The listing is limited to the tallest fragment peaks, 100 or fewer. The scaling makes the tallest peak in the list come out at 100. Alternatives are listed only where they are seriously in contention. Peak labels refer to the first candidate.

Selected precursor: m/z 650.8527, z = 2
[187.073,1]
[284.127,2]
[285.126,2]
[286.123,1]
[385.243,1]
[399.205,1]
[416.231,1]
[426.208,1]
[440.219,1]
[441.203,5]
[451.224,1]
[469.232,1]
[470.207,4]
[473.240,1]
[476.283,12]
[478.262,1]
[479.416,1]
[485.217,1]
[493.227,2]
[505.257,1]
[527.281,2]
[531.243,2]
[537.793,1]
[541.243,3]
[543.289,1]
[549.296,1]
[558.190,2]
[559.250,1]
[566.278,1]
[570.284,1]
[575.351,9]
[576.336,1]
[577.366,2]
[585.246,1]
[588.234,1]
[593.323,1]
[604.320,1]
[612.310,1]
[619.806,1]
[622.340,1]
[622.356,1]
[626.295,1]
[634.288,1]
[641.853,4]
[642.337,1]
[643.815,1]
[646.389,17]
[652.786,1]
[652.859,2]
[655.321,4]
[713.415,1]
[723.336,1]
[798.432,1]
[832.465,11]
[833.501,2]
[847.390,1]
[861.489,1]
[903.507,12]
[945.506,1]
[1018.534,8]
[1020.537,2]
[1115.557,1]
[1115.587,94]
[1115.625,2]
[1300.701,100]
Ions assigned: 476.283 y4, 575.351 y5, 646.389 y6, 832.465 y7, 903.507 y8, 1018.534 y9, 1115.587 y10, 622.340 y11++, 655.321 b6, 549.296 y10-H2O++, 451.224 b5-H2O, 641.853 parent-H2O++, 642.337 parent-NH3++, 1300.701 parent, 187.073 internal-DA, 385.243 internal-AVTL, 470.207 internal-PDAW, 541.243 internal-PDAWA
Possible peptides:
- GKPDAWAVTLSR (99%)
Modifications: none | Molecular formula: C58H93N17O17 | Calculated mass: 1299.6935 Da | Error: -2.1 ppm | Species: Brucella abortus | Measured neutral mass: 1299.691 Da | Order not shown by the fragments: T9-R12

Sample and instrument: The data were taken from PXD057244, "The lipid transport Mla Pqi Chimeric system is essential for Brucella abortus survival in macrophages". Source organism: Brucella abortus. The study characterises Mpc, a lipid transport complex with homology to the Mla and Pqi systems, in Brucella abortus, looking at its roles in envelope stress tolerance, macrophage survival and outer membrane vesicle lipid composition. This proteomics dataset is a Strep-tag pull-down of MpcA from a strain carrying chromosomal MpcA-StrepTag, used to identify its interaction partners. Cells lysed with DDM buffer and sonicated; avidin blocking; MpcA-StrepTag affinity purification on MagStrep XT beads; FASP tryptic digestion; LC-MS/MS on a timsTOF Pro. Recorded for this sample: material: cell lysate; extract: Strep-tag affinity pull-down of MpcA (MagStrep XT beads). Protein cleavage by trypsin. MS used: timsTOF Pro.